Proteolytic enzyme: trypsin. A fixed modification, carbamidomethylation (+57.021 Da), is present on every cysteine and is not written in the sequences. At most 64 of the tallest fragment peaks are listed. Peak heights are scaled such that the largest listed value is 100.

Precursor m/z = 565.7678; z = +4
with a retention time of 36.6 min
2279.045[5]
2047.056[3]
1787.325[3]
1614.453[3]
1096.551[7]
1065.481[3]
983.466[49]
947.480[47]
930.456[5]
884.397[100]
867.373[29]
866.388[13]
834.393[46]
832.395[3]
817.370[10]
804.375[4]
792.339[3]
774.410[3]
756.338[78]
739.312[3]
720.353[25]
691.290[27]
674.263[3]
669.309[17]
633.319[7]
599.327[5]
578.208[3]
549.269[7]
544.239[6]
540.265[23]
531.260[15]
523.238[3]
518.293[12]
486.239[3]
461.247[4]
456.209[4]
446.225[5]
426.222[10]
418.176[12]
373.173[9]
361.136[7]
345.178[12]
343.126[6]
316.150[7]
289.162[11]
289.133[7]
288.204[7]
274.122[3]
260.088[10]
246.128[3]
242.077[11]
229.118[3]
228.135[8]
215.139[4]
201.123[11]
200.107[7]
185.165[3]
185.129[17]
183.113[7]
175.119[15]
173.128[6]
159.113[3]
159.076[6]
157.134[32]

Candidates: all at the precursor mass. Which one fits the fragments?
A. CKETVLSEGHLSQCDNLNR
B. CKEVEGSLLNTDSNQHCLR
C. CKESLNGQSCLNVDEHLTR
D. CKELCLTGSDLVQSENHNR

D; CKELCLTGSDLVQSENHNR. Matched b and y ions per candidate: 4 for A, 4 for B, 3 for C and 14 for D.

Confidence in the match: 99%
What each peak is:
internal-TG	159.08
y1+	175.12
internal-DL-CO	201.12
internal-LT	215.14
internal-VQ	228.14
internal-DL	229.12
internal-GSD-H2O	242.08
internal-LC-CO	246.13
internal-GSD	260.09
internal-LC	274.12
b2+	289.13
y2+	289.16
internal-SDL	316.15
internal-TGSD	361.14
internal-GSDL	373.17
b3+	418.18
y3+	426.22
y4-NH3+	523.24
b4+	531.26
y4+	540.27
y5+	669.31
b5-NH3+	674.26
b5+	691.29
y6-NH3+	739.31
y6+	756.34
b6+	804.38
y7-H2O+	866.39
y7-NH3+	867.37
y7+	884.40
y8+	983.47
y9+	1096.55